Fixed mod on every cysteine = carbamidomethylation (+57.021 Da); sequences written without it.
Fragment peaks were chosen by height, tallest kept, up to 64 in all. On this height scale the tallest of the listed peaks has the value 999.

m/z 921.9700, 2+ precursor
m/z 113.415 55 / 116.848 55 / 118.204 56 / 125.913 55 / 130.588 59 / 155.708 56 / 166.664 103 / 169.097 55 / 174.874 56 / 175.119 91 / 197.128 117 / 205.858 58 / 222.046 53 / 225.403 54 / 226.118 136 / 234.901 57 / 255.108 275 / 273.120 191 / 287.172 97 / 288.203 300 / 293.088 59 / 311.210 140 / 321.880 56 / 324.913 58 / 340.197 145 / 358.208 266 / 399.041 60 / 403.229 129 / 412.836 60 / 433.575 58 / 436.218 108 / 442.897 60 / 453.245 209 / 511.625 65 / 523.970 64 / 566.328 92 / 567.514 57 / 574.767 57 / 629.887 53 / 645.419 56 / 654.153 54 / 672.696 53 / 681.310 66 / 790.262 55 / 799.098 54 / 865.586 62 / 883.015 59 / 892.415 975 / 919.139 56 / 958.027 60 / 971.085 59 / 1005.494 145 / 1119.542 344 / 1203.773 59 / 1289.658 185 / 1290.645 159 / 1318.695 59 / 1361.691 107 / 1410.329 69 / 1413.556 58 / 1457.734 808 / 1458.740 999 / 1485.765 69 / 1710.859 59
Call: AGSGIPAGINIPNYDDLR (near certain)
Mass error: -0.9 ppm | Share of listed intensity explained: 59% | Backbone bonds with an ion: 10 of 17 | From protein: Dipeptidyl peptidase 3 (DPP3, Q9NY33) | Protein's organism: Homo sapiens
Peaks accounted for: y_13 iso1 at 1458.740, y_7 at 892.415, y_13 at 1457.734, y_9 at 1119.542, y_2 at 288.203, b_4-H2O at 255.108, int(PAGIN) at 453.245, b_4 at 273.120, y_11 at 1289.658, y_8 at 1005.494, int(PAG) at 226.118, y_3 at 403.229, int(PAGINI) at 566.328, y_1 at 175.119, y_5 at 681.310, int(PA) at 169.097

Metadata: The sample analysed here came from Homo sapiens. Sample conditions: clinical group: histologically normal; time: adult; material: liver; extract: basic reversed-phase peptide fractionation; method: basic reversed-phase fractionation, LTQ Orbitrap Velos; fraction: 24. Acquired with HCD fragmentation.